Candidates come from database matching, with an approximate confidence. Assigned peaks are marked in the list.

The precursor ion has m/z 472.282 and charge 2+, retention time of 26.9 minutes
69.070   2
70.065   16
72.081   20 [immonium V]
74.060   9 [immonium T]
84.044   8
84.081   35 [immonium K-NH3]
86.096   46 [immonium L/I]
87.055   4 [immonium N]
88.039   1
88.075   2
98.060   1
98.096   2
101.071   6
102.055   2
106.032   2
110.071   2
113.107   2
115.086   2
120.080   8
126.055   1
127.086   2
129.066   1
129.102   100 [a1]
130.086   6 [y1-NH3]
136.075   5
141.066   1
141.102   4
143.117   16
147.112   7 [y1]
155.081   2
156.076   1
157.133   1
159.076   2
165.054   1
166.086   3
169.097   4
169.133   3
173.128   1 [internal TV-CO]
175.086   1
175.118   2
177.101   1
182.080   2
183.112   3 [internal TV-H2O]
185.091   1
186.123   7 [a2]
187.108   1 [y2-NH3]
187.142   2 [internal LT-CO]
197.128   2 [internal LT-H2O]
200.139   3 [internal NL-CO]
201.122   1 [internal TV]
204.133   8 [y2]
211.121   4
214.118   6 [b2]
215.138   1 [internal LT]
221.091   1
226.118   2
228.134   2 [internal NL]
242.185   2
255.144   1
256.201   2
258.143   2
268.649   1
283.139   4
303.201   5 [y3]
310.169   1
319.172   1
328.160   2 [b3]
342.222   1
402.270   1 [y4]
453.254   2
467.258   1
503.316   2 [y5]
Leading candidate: (cam)-VGNLTVVGK
Chance of being right: 75%

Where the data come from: Peptides were produced with trypsin as the protease. The spectra were recorded with HCD fragmentation.